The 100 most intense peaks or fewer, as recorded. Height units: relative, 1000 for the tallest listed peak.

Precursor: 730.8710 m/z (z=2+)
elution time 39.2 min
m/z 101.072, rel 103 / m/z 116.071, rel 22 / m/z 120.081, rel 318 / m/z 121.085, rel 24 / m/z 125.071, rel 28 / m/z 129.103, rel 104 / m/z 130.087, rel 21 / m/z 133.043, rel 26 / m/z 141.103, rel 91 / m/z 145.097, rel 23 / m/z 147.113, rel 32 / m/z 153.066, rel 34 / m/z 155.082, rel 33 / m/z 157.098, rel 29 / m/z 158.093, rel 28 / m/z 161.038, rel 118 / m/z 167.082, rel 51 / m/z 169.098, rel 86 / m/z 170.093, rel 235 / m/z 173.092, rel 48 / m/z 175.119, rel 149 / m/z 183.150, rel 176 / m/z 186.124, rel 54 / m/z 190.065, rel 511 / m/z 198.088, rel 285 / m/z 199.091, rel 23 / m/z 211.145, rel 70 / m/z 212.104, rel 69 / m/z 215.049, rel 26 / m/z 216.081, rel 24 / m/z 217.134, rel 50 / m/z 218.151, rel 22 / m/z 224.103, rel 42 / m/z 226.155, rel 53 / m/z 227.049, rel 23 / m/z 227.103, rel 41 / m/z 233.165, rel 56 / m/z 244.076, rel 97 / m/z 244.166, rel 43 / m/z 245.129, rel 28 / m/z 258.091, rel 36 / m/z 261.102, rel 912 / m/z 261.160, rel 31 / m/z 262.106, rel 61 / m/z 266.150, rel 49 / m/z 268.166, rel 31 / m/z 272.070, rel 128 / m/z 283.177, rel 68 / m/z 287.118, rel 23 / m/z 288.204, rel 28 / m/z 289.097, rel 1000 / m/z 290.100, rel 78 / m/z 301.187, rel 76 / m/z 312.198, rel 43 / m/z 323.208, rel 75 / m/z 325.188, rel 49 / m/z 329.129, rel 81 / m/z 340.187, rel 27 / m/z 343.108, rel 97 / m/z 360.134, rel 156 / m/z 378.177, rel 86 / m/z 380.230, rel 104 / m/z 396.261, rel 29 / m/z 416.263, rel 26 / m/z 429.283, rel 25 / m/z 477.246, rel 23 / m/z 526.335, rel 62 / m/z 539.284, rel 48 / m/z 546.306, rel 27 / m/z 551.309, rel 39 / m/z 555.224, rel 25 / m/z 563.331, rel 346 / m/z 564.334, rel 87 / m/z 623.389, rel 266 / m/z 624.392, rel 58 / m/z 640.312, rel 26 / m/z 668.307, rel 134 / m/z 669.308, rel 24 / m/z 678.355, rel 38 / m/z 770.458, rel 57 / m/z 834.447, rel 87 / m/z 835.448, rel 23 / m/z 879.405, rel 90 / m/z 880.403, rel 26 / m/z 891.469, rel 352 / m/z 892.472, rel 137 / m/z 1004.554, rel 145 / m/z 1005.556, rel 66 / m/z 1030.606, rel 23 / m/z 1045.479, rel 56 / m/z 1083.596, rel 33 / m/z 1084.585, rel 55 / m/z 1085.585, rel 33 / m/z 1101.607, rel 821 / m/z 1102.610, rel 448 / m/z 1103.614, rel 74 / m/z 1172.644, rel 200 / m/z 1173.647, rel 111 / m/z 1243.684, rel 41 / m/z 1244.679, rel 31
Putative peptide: (+57.02)-C(+57.02)AAPLGGVDFQLR
Confidence in the match: fair, 70%
Assignments: 289.097 = b2, 261.102 = a2, 1101.607 = y10, 190.065 = a1, 1102.610 = y10 M+1, 891.469 = y8, 563.331 = y4, 120.081 = immonium F, 1172.644 = y11, 183.150 = int. PL-CO, 360.134 = b3, 175.119 = y1, 1004.554 = y9, 892.472 = y8 M+1, 1173.647 = y11 M+1, 129.103 = int. GV-CO, 101.072 = immonium Q, 141.103 = int. AP-CO, 564.334 = y4 M+1, 834.447 = y7, 169.098 = int. AP, 290.100 = b2 M+1, 1103.614 = y10 M+2, 211.145 = int. PL, 1005.556 = y9 M+1, 262.106 = a2 M+1, 1045.479 = b10, 1084.585 = y10-NH3, 325.188 = int. PLGG, 539.284 = int. PLGGVD, 1243.684 = y12, 551.309 = y10++, 678.355 = y5, 1085.585 = y10-NH3 M+1, 1083.596 = y10-H2O, 1244.679 = y12 M+1, 268.166 = int. PLG, 157.098 = int. GV, 288.204 = y2, 158.093 = y1-NH3, 546.306 = y4-NH3, 133.043 = immonium C(cam), 416.263 = y3, 121.085 = immonium F M+1, 835.448 = y7 M+1

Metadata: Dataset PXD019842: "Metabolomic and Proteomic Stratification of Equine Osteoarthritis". Sampled organism(s): Equus caballus. Experimental condition: material: synovial fluid; extract: native (no depletion). The sample was digested using trypsin. Acquired on Q Exactive.